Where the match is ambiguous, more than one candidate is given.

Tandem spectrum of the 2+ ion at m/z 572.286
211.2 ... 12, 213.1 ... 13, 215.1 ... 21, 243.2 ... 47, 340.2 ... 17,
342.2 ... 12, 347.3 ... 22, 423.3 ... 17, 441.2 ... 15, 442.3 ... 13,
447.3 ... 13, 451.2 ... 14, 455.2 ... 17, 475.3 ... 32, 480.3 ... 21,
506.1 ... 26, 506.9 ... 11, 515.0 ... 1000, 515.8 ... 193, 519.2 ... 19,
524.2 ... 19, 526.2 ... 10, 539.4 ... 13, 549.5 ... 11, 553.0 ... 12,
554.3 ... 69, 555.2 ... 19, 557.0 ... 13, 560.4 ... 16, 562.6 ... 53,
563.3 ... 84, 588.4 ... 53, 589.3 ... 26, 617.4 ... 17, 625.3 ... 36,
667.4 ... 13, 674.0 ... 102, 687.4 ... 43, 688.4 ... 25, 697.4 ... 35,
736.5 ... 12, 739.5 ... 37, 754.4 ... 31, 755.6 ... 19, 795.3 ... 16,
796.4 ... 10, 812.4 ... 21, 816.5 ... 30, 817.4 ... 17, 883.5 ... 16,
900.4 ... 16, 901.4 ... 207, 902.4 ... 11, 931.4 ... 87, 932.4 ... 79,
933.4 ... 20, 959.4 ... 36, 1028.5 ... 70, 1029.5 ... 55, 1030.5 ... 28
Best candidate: IEFETTFTR 99%
Molecular formula: C52H78N12O17 | Theoretical neutral mass: 1142.5608 Da | Protein: Protein FAM38B (CGI_10028849, K1RMP7) | Protein's organism: Magallana gigas | Neutral mass: 1142.557 Da | Order taken from the database: I1-E2, T5-R9
Ions assigned: 625.3 = y5 | 754.4 = y6 | 901.4 = y7 | 243.2 = b2 | 215.1 = a2 | 563.3 = precursor-H2O²⁺ | 902.4 = y7 13C

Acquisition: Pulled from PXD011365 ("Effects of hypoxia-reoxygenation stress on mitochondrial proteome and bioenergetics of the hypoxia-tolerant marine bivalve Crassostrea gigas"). The sample analysed here came from Magallana gigas. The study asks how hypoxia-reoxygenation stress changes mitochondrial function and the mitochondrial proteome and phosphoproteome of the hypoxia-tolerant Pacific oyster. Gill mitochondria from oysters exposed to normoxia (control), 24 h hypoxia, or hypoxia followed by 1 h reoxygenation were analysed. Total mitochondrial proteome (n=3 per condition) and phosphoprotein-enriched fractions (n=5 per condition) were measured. Sample conditions: material: gill mitochondria; extract: phosphoprotein-enriched mitochondrial proteins. The digestion used trypsin. Low-resolution MS/MS; allow 0.5 m/z on fragment masses.